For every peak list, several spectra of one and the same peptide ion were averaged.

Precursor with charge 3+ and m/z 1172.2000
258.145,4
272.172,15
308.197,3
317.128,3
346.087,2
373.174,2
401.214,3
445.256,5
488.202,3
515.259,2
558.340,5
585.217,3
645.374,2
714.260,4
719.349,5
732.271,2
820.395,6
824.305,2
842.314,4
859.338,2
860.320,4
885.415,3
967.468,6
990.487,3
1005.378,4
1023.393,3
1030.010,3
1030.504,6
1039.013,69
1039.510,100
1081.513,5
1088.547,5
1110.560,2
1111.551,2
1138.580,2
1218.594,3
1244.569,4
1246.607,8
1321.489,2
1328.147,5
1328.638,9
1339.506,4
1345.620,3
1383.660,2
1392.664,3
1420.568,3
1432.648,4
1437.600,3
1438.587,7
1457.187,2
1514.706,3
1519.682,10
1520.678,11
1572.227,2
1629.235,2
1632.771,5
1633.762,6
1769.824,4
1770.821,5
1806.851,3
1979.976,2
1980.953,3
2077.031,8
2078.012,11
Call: SGLN[Deamidated]DDEQYGC[Carbamidomethyl]VVPPIHLSSTYNFTGFNEPR - 0.99
Chemical formula: C154H224N40O53S
Intensity explained: 93%
Bond coverage: 22 of 30
Protein's organism: Escherichia coli
Peak annotations:
1039.510  y18^2+ isotope
1039.013  y18^2+
272.172  y2
2078.012  y18 isotope
1520.678  y13 isotope
1519.682  y13
1328.638  y23^2+ isotope
2077.031  y18
1246.607  y22^2+
1438.587  b13
1633.762  y14 isotope
967.468  y8
1030.504  y18-NH3^2+
820.395  y7
445.256  PPIH internal
1632.771  y14
558.340  PPIHL internal
1081.513  y9
1328.147  y23^2+
1770.821  y15 isotope
1088.547  y19^2+
719.349  y6
860.320  b8
1432.648  y12
1244.569  y10
1769.824  y15
1005.378  b9-H2O
1339.506  b12
714.260  b7-H2O
258.145  b3
842.314  b8-H2O
1023.393  b9
885.415  y15^2+
1420.568  b13-H2O
990.487  y17^2+
585.217  b6-H2O
317.128  GC[Carbamidomethyl]V internal
1345.620  y11
308.197  PPI internal
1980.953  y17 isotope
401.214  y3
488.202  b5
1030.010  y18-H2O^2+
732.271  b7
645.374  PPIHLS internal
1979.976  y17
346.087  N[Deamidated]DD internal
1383.660  y24-NH3^2+
515.259  y4
373.174  b4
1321.489  b12-H2O
1629.235  y28^2+

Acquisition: In terms of species, the sample is from Escherichia coli. The fragmentation method was HCD.